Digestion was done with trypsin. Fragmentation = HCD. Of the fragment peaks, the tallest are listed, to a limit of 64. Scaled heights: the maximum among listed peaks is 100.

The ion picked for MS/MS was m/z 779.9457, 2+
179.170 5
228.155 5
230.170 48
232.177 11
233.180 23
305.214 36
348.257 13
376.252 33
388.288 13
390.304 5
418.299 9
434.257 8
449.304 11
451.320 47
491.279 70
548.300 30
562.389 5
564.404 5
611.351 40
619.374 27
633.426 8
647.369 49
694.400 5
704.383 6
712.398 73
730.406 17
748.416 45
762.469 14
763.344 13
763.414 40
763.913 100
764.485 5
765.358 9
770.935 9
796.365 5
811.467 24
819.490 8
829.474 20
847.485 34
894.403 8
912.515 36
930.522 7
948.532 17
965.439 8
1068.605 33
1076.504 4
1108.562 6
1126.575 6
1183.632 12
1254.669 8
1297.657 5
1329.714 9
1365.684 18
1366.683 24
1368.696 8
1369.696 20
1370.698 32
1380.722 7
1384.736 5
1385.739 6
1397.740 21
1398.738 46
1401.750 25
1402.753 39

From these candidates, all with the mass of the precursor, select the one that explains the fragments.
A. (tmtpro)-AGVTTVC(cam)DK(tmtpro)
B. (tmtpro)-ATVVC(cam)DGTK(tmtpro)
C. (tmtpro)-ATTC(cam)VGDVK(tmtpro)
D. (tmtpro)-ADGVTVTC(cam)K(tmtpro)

D = (tmtpro)-ADGVTVTC(cam)K(tmtpro). Matched b and y ions: 4 for A, 4 for B, 5 for C and 15 for D.

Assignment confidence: very strong
Peak identities: 451.320 (y1), 611.351 (y2), 712.398 (y3), 811.467 (y4), 912.515 (y5), 1068.605 (y7), 1183.632 (y8), 376.252 (b1), 491.279 (b2), 548.300 (b3), 647.369 (b4), 748.416 (b5), 847.485 (b6), 948.532 (b7), 1108.562 (b8), 730.406 (b5-H2O), 829.474 (b6-H2O), 930.522 (b7-H2O), 348.257 (a1), 619.374 (a4), 819.490 (a6), 770.935 (parent-H2O^2+), 305.214 (tag ion)